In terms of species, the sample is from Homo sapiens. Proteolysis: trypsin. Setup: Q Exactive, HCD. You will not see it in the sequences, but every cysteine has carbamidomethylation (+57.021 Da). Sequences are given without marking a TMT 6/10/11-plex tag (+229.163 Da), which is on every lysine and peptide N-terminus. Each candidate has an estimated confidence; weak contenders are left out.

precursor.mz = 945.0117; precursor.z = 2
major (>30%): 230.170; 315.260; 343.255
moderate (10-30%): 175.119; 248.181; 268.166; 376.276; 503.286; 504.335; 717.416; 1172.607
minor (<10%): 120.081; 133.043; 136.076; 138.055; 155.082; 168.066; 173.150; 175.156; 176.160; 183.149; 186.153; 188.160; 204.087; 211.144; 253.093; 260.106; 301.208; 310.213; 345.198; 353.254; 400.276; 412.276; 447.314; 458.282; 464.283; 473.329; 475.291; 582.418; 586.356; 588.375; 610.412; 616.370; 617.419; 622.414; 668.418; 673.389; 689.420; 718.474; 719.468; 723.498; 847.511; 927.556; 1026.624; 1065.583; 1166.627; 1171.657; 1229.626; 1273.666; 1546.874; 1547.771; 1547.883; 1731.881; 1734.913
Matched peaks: 175.119 y1, 1172.607 y10, 1273.666 y11, 343.255 b1, 503.286 b2, 616.370 b3, 717.416 b4, 927.556 b6, 1026.624 b7, 315.260 a1, 475.291 a2, 588.375 a3, 689.420 a4, 310.213 int PLV, 133.043 immonium C(cam), 230.170 whole tag
Possible peptides:
1. LCITPLVCVLNSDR [very strong]
PTMs: only the fixed ones
Molecular formula: C78[13C]4H142N21[15N]O24S2
Monoisotopic mass: 1888.0113 Da
Precursor error: -1.3 ppm
Backbone bonds with an ion: 7 of 13
Protein's organism: Homo sapiens
Observed mass: 1888.009 Da
Residues the ladder does not order: P5-L6, C8-D13
Probably co-isolated: LPGLITSMETIGAK (2+, m/z 945.06): 376.276 y1, 447.314 y2, 504.335 y3, 610.412 b4, 617.419 y4, 723.498 b5, 847.511 y6, 1065.583 y8, 1166.627 y9, 1171.657 b9, 1546.874 y13